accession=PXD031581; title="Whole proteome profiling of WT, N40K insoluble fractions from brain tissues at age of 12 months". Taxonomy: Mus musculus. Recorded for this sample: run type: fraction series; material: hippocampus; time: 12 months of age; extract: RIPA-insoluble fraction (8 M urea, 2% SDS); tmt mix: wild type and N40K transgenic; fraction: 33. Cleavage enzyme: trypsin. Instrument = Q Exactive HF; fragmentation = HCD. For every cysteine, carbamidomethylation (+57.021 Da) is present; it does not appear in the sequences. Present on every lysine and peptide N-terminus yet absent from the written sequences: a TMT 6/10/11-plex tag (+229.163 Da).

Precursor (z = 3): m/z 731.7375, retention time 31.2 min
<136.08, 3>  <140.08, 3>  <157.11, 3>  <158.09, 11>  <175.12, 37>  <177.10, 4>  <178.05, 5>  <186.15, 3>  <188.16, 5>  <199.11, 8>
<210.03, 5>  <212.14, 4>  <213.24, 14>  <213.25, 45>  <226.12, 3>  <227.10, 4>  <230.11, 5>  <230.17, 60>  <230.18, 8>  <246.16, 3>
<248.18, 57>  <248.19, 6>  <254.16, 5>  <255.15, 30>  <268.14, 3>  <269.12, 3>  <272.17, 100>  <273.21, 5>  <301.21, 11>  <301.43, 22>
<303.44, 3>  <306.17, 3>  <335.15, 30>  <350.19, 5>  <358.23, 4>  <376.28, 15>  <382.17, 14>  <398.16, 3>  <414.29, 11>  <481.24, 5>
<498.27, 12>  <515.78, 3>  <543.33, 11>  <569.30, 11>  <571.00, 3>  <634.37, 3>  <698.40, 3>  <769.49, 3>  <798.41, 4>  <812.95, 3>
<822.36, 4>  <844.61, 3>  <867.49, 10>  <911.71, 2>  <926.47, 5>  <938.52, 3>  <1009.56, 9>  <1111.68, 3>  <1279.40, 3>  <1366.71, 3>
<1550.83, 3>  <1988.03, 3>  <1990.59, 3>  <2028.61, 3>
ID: ALEQRGAALQQTQAPEPR
Chance of being right: 99%
Could also be: none close
Mods: only the fixed ones | Chemical formula: C90[13C]4H158N29[15N]O30 | Calculated mass: 2192.1865 Da | Share of listed intensity explained: 55% | Backbone bonds with an ion: 10 of 17 | Taxon: Mus musculus | Measured neutral mass: 2192.191 Da
Annotation:
ion	m/z
y1-H2O	157.11
y1-NH3	158.09
y1	175.12
int PE-CO	199.11
int PE	227.10
int QT	230.11
intact tag	230.17
y2-H2O	254.16
y2-NH3	255.15
y2	272.17
a1	273.21
b1	301.21
b2	414.29
y4-NH3	481.24
y4	498.27
b3	543.33
y5	569.30
b10 2+	634.37
b11 2+	698.40
y7	798.41
b13 2+	812.95
b6-NH3	867.49
y8	926.47
b7-NH3	938.52
b8-NH3	1009.56
y13	1366.71